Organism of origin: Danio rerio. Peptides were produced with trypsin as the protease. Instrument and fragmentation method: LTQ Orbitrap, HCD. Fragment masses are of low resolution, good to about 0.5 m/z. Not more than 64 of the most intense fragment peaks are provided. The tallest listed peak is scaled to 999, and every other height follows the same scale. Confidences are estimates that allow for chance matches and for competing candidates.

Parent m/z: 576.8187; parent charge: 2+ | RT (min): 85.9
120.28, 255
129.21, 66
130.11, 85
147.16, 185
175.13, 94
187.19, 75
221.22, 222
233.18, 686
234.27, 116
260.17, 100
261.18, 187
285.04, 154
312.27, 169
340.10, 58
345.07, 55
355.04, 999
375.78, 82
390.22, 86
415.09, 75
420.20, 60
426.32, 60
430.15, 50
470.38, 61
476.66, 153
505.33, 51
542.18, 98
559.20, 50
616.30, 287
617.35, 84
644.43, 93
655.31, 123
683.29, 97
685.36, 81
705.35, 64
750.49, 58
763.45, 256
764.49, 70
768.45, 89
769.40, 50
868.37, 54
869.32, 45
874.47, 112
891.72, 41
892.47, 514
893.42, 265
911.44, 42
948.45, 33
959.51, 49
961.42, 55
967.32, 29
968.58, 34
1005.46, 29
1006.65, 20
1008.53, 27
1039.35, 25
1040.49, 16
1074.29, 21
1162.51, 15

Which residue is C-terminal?
K (lysine).

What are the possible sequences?
FIEFPVSSVK, 0.99

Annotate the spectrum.
| m/z | ion |
|---|---|
| 233.18 | a2 |
| 892.47 | y8 |
| 616.30 | y6 or b5-H2O |
| 893.42 | y8 iso1 |
| 763.45 | y7 |
| 261.18 | b2 |
| 147.16 | y1 |
| 874.47 | y8-H2O |
| 260.17 | y5++ |
| 390.22 | b3 |
| 130.11 | y1-NH3 |
| 764.49 | y7 iso1 |
| 129.21 | y1-H2O |
| 705.35 | a6 |
| 420.20 | y4 |
| 1005.46 | y9 |

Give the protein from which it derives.
Integrin beta (itgb3a, Q3LTM4), residues 76 to 85.